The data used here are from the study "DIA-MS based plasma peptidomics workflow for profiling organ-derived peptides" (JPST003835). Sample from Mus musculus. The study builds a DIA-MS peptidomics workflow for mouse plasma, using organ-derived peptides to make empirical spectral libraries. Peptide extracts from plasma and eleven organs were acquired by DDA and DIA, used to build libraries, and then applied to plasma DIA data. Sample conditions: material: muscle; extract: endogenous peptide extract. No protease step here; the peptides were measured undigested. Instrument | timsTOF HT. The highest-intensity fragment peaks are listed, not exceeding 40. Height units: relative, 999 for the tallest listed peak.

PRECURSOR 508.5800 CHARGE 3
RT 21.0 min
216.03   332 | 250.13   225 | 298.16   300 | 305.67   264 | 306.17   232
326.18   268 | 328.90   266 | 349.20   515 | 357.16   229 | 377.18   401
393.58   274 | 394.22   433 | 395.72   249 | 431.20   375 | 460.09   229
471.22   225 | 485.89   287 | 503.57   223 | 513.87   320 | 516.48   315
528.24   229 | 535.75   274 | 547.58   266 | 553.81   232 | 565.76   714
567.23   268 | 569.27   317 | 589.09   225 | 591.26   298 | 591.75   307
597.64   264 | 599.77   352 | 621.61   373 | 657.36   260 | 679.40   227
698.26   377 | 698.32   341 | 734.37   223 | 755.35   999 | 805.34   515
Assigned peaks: {"y3 +HLG": 326.18, "y5 +NE": 569.27, "y6 +W": 755.35, "y9^2 +PFM": 565.76, "y12^2 +AGH": 698.32, "b4": 394.22, "b10^2": 599.77, "b10-17^2": 591.26, "internal WNEH": 567.23}
Interpretation: KAGHPFMWNEHLG, 0.90
Precursor mass error: +2.8 ppm | Explained intensity: 31% | Taxon: Mus musculus | Observed mass: 1522.718 Da | Residues whose order the peaks leave open: A2-H4, P5-M7, N9-E10, H11-G13